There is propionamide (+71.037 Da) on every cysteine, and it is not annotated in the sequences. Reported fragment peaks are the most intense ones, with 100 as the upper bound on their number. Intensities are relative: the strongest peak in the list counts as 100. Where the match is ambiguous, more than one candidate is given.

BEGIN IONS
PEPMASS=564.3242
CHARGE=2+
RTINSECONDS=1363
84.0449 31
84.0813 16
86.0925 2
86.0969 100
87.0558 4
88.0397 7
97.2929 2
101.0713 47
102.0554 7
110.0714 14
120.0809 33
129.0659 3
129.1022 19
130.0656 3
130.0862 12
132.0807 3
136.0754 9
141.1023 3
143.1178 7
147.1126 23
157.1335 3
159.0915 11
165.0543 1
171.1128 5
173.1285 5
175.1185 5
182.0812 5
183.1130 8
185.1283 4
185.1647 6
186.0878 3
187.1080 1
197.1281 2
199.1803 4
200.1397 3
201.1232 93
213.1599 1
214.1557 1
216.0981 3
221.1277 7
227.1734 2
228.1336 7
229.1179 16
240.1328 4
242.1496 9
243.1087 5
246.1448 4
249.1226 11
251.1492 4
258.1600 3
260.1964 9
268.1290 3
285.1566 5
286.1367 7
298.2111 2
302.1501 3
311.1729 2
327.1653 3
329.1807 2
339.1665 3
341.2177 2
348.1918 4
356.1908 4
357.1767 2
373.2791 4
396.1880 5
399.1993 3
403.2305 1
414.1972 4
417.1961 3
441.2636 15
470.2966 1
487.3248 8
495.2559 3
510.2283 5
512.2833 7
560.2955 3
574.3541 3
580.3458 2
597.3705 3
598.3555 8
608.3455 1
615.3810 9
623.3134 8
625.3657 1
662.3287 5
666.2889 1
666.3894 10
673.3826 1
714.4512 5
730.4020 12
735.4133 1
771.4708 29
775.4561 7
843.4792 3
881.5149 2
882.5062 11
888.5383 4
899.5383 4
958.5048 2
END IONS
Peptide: DLQGVQNLLK
Confidence: 0.99
PTMs: none
Calculated monoisotopic mass: 1126.6346 Da
Precursor mass error: -0.7 ppm
Bonds covered: 8 of 9
Species: Homo sapiens
Observed mass: 1126.634 Da
Stretches of unproven order: D1-L2
Labelled peaks: 84.0449 [imm. Q-NH3]; 84.0813 [imm. K-NH3]; 86.0969 [imm. L/I]; 87.0558 [imm. N]; 88.0397 [a1]; 101.0713 [imm. Q]; 129.1022 [y1-H2O]; 130.0862 [y1-NH3]; 147.1126 [y1]; 186.0878 [int. QG]; 199.1803 [int. LL-CO]; 200.1397 [int. VQ-CO]; 201.1232 [a2]; 214.1557 [int. LQ-CO]; 227.1734 [int. LL]; 228.1336 [int. VQ]; 229.1179 [b2]; 242.1496 [int. LQ]; 243.1087 [int. QN]; 260.1964 [y2]; 285.1566 [int. QGV]; 329.1807 [a3]; 339.1665 [b3-H2O]; 341.2177 [int. NLL]; 356.1908 [int. QNL]; 357.1767 [b3]; 373.2791 [y3]; 396.1880 [b4-H2O]; 399.1993 [int. GVQN]; 414.1972 [b4]; 470.2966 [y4-NH3]; 487.3248 [y4]; 495.2559 [b5-H2O]; 598.3555 [y5-NH3]; 615.3810 [y5]; 623.3134 [b6-H2O]; 714.4512 [y6]; 771.4708 [y7]; 882.5062 [y8-NH3]
Likely co-fragmented peptide: VADIGLAAWGR, 2+, precursor 564.81. Ions: 171.1128 [b2]; 175.1185 [y1]; 286.1367 [b3]; 560.2955 [y5]; 730.4020 [y7]; 843.4792 [y8]; 958.5048 [y9]

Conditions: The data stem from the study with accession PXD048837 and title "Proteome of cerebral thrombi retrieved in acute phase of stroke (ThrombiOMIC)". The sample material stems from Homo sapiens. Experimental condition: material: cerebral thrombus; clinical group: acute ischemic stroke with large vessel occlusion; treatment: mechanical thrombectomy; extract: gel portion 130-40 kDa, in-gel tryptic digest. Proteins were cut into peptides with trypsin. The instrument was Q Exactive, and the fragmentation method was HCD.